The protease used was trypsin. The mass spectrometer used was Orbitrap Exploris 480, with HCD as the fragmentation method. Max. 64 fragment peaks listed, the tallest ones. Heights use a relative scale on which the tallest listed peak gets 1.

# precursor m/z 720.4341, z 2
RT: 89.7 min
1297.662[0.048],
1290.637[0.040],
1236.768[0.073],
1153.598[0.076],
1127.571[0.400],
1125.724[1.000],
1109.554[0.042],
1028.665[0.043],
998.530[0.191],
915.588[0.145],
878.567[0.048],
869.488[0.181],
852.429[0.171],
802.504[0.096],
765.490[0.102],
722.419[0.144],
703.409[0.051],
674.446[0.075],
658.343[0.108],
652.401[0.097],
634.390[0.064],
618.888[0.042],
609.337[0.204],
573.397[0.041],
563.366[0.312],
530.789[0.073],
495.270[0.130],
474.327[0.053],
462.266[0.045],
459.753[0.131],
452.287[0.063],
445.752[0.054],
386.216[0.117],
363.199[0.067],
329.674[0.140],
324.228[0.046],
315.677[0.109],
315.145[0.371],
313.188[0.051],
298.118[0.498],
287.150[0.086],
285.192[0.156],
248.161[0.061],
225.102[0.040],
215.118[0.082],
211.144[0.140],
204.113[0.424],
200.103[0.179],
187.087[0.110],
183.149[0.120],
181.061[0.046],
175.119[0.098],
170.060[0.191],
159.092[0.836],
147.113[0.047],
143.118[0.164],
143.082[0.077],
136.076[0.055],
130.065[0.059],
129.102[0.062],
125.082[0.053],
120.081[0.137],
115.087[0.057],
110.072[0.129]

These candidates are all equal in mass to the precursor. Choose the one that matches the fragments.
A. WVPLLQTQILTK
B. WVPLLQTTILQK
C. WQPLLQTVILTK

Result: C, WQPLLQTVILTK. Matching the b and y ions to the spectrum gives 3 for A, 1 for B and 11 for C.

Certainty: firm, 99%
Identified fragments:
mz,ion
129.102,y1-H2O
147.113,y1
159.092,Imm-W
183.149,PL-CO internal
211.144,PL internal
248.161,y2
287.150,a2
298.118,b2-NH3
315.145,b2
324.228,PLL internal
452.287,QPLL internal
474.327,y4
563.366,y10++
573.397,y5
652.401,PLLQTV internal
674.446,y6
802.504,y7
915.588,y8
1028.665,y9
1125.724,y10
Probably mixed in: AAGIEEFIFVTSR/2 at m/z 720.38, with b2 143.082, y1 175.119, b3 200.103, b4 313.188, y3 363.199, y4 462.266, y5 609.337, y6 722.419, y7 869.488, y8 998.530, y9 1127.571